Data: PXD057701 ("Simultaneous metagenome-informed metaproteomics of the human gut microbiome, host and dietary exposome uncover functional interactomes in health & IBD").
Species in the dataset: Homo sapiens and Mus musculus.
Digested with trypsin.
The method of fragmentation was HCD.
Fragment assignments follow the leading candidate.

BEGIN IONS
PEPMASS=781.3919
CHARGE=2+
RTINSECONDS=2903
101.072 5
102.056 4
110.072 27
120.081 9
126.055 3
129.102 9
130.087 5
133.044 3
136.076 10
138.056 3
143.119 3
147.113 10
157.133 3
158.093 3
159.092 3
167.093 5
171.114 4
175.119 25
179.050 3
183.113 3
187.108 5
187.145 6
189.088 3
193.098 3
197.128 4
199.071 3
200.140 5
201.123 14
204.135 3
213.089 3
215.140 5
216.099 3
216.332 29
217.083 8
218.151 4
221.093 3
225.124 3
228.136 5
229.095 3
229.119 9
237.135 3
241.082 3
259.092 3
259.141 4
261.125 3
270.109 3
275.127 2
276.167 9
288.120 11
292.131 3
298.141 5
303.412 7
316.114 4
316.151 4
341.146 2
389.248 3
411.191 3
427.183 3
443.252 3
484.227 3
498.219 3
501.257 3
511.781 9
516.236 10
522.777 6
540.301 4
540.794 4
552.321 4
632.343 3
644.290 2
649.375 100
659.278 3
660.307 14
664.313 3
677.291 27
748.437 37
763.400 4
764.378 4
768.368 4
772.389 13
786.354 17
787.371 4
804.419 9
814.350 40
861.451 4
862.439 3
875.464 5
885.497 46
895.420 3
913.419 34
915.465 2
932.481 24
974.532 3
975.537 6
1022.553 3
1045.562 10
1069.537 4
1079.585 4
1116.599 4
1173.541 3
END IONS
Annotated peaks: 175.119 (y(1)), 276.167 (y(2)), 389.248 (y(3)), 552.321 (y(4)), 649.375 (y(5)), 748.437 (y(6)), 885.497 (y(7)), 443.252 (y(7)^2+), 1022.553 (y(8)), 511.781 (y(8)^2+), 1079.585 (y(9)), 225.124 (b(2)), 677.291 (b(6)), 814.350 (b(7)), 913.419 (b(8)), 1173.541 (b(10)), 158.093 (y(1)-17), 259.141 (y(2)-17), 632.343 (y(5)-17), 659.278 (b(6)-18), 197.128 (a(2)), 786.354 (a(7)), 772.389 (p-18^2+), 187.145 (internal-IT-28), 215.140 (internal-IT), 237.135 (internal-HV), 241.082 (internal-EE-18), 259.092 (internal-EE), 261.125 (internal-PY), 275.127 (internal-HH), 316.114 (internal-EEG), 101.072 (imm Q), 102.056 (imm E), 110.072 (imm H), 136.076 (imm Y)
Peptide call: [Gln->pyro-Glu]-QLEEGHHVPYITR - 0.99
Precursor mass error: +0.5 ppm
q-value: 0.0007
Protein: Mucin-2 (Muc2, Q80Z19)
Organism: Mus musculus
Neutral mass: 1560.769 Da
Residues the ladder does not order: Q1-L2